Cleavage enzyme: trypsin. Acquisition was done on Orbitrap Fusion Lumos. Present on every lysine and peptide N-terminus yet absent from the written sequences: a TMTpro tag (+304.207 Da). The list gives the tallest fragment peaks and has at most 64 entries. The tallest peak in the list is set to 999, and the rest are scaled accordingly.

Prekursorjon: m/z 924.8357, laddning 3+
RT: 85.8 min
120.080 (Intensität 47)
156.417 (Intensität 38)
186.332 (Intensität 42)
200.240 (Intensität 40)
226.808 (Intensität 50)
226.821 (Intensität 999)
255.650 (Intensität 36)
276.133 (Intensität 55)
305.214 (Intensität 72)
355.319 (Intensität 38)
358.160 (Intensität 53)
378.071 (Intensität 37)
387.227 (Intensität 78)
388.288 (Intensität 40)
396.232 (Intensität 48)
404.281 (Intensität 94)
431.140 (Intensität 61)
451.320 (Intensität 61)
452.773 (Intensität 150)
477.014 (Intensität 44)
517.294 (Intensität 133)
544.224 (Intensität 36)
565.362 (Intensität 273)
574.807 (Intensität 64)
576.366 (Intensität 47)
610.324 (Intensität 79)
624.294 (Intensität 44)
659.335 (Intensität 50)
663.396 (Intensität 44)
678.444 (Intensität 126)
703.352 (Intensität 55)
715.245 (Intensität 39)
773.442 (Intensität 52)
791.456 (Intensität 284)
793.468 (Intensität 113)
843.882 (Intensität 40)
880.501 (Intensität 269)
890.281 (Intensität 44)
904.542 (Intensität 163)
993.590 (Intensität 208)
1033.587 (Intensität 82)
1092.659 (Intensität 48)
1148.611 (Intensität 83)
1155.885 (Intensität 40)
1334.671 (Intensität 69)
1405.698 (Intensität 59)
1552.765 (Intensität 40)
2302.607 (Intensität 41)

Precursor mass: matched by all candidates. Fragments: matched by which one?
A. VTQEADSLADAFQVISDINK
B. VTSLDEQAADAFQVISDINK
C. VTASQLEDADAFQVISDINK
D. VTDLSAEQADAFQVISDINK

Choose C, VTASQLEDADAFQVISDINK.

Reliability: 99%
Peak assignments:
451.320: y1
565.362: y2
678.444: y3
793.468: y4
880.501: y5
993.590: y6
1092.659: y7
404.281: b1
576.366: b3
663.396: b4
791.456: b5
904.542: b6
1033.587: b7
1148.611: b8
1334.671: b10
1405.698: b11
1552.765: b12
773.442: b5-H2O
276.133: int. FQ
358.160: int. LED
431.140: int. EDAD
120.080: immonium F
305.214: intact tag